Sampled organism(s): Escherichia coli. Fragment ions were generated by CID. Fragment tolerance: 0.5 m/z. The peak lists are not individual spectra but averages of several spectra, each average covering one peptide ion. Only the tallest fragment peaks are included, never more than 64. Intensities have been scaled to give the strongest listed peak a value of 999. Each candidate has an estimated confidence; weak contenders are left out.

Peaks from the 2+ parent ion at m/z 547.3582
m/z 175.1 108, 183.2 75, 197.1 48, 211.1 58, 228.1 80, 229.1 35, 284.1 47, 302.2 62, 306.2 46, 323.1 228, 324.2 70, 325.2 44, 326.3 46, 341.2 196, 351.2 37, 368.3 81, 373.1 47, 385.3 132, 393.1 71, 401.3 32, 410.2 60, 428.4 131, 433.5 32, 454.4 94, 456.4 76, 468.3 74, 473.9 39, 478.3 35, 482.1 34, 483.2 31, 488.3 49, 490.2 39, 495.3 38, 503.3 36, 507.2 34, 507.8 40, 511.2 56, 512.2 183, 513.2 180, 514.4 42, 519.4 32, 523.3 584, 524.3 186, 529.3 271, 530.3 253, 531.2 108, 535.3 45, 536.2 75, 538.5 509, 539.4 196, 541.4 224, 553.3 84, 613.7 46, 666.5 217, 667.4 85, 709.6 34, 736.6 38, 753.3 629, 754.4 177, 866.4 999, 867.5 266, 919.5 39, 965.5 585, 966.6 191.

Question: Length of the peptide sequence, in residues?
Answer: The peptide is 10 residues long.

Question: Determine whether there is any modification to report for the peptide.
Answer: None.

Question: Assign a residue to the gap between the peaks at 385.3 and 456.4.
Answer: The peaks are 71.1 apart, matching alanine (A) with residue mass 71.0.

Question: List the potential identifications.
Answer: KVISLPAPLR
Posterior probability: 99%
Other contenders: nothing close

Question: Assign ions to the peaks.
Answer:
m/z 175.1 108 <y1>, 183.2 75 <?>, 197.1 48 <?>, 211.1 58 <b2-17>, 228.1 80 <b2>, 229.1 35 <?>, 284.1 47 <?>, 302.2 62 <?>, 306.2 46 <?>, 323.1 228 <b3-18>, 324.2 70 <?>, 325.2 44 <?>, 326.3 46 <?>, 341.2 196 <b3>, 351.2 37 <?>, 368.3 81 <y7-18^2+ or y3-17>, 373.1 47 <?>, 385.3 132 <y3>, 393.1 71 <?>, 401.3 32 <?>, 410.2 60 <b4-18>, 428.4 131 <b4>, 433.5 32 <?>, 454.4 94 <?>, 456.4 76 <y4>, 468.3 74 <?>, 473.9 39 <?>, 478.3 35 <?>, 482.1 34 <?>, 483.2 31 <?>, 488.3 49 <?>, 490.2 39 <?>, 495.3 38 <?>, 503.3 36 <?>, 507.2 34 <?>, 507.8 40 <?>, 511.2 56 <?>, 512.2 183 <?>, 513.2 180 <?>, 514.4 42 <?>, 519.4 32 <?>, 523.3 584 <b5-18>, 524.3 186 <?>, 529.3 271 <?>, 530.3 253 <?>, 531.2 108 <?>, 535.3 45 <?>, 536.2 75 <y5-17>, 538.5 509 <parent-18^2+>, 539.4 196 <?>, 541.4 224 <b5>, 553.3 84 <y5>, 613.7 46 <?>, 666.5 217 <y6>, 667.4 85 <y6 M+1>, 709.6 34 <b7>, 736.6 38 <?>, 753.3 629 <y7>, 754.4 177 <y7 M+1>, 866.4 999 <y8>, 867.5 266 <y8 M+1>, 919.5 39 <b9>, 965.5 585 <y9>, 966.6 191 <y9 M+1>.

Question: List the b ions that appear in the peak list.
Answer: b2, b3, b4, b5, b7 and b9.

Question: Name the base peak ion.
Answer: m/z 866.4 = y8; the last 8 residues (ISLPAPLR), charge 1+.

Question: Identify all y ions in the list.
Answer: y1, y3, y4, y5, y6, y7, y8 and y9.

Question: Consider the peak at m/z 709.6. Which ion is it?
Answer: At m/z 709.6: b7, corresponding to the first 7 residues (KVISLPA), charge 1+.